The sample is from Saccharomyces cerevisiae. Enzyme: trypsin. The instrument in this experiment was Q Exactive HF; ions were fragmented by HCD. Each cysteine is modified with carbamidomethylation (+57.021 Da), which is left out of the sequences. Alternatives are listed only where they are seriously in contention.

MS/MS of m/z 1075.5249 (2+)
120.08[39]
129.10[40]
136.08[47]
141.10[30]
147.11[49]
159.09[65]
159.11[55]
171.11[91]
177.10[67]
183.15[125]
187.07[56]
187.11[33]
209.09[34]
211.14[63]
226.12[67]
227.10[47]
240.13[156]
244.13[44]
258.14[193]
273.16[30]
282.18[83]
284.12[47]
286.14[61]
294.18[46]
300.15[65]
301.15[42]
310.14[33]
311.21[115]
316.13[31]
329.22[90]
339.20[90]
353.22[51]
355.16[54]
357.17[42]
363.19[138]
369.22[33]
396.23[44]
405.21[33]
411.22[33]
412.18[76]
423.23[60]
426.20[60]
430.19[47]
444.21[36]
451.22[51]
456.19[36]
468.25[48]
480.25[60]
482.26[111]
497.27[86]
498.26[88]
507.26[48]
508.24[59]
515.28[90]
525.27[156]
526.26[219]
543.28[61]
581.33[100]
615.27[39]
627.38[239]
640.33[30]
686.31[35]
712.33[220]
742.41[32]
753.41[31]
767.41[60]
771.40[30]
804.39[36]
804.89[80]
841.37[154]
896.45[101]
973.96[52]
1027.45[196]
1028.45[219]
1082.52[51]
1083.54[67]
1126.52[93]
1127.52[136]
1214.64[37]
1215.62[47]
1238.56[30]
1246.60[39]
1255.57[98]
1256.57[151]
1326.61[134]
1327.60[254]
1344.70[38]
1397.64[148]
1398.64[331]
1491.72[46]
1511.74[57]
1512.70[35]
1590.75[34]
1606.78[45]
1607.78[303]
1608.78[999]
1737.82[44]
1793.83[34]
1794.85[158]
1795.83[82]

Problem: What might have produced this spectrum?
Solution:
1. LGSVGEPIAAEVWEWYSEK, 99%

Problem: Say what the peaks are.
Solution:
129.10,y1-H2O
136.08,Imm-Y
147.11,y1
159.09,Imm-W
171.11,b2
226.12,internal GSV-H2O
240.13,b3-H2O
244.13,internal GSV
258.14,b3
282.18,internal PIA
284.12,internal GEP
286.14,internal VGE
300.15,internal AEV
301.15,internal GSVG
339.20,b4-H2O
353.22,internal PIAA
363.19,y3
396.23,b5-H2O
411.22,internal EPIA
482.26,internal PIAAE
508.24,y4-H2O
515.28,a6
525.27,b6-H2O
526.26,y4
543.28,b6
581.33,internal PIAAEV
640.33,b7
712.33,y5
753.41,b8
804.39,y13++
841.37,y6
1027.45,y7
1028.45,y7 M+1
1126.52,y8
1238.56,y9-NH3
1255.57,y9
1256.57,y9 M+1
1326.61,y10
1397.64,y11
1590.75,y13-NH3
1606.78,b15-H2O
1607.78,y13
1793.83,y15